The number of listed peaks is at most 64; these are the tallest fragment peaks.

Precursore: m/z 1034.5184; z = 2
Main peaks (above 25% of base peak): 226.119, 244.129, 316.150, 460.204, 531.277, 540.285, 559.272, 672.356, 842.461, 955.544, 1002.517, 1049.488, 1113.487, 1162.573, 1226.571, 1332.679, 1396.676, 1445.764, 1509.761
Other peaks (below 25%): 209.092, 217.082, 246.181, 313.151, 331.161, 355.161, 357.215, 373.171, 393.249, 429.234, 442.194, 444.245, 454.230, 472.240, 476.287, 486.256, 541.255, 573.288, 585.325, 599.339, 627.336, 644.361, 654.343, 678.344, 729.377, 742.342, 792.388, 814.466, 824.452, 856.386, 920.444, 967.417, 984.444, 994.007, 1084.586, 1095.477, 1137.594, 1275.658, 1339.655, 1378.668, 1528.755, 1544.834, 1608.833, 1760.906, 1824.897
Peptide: DKSEVLGLIEQNSDM[Oxidation]FVK
Chance of being right: 99%
Other contenders: none
Mods: oxidation on M15
Protein match: pyruvate dehydrogenase (NADP(+)) (EHI_051060, C4LTX6)
Protein positions: 931-948
Protein's organism: Entamoeba histolytica
Observed mass: 2067.022 Da
What each peak is: SE internal 217.082 | b2-H2O 226.119 | b2 244.129 | y2 246.181 | b3-H2O 313.151 | SEV internal 316.150 | b3 331.161 | y3 393.249 | SEVL internal 429.234 | b4-H2O 442.194 | KSEV internal 444.245 | b4 460.204 | y4-CH4SO 476.287 | a5 531.277 | y4 540.285 | b5 559.272 | a6 644.361 | b6-H2O 654.343 | b6 672.356 | y6-CH4SO 678.344 | b7 729.377 | y6 742.342 | y7-CH4SO 792.388 | a8 814.466 | b8-H2O 824.452 | b8 842.461 | y7 856.386 | y8-CH4SO 920.444 | b9 955.544 | y8-NH3 967.417 | y8 984.444 | prec-CH4SO²⁺ 1002.517 | y9-CH4SO 1049.488 | b10 1084.586 | y9-H2O 1095.477 | y9 1113.487 | y10-CH4SO 1162.573 | y10 1226.571 | y11-CH4SO 1275.658 | y12-CH4SO 1332.679 | y11 1339.655 | y12-H2O 1378.668 | y12 1396.676 | y13-CH4SO 1445.764 | y13 1509.761 | b14 1528.755 | y14-CH4SO 1544.834 | y14 1608.833 | y16-CH4SO 1760.906 | y16 1824.897

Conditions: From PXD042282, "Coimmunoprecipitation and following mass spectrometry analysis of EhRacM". Organism(s): Entamoeba histolytica HM-1:IMSS. Conditions of this sample: strain: HM-1:IMSS; material: trophozoites; genotype: empty vector (pEhEx-HA mock); treatment: DSP crosslinking; medium: BIS medium; extract: anti-HA co-immunoprecipitation eluate. Protease: trypsin. The data come from Orbitrap Fusion Lumos.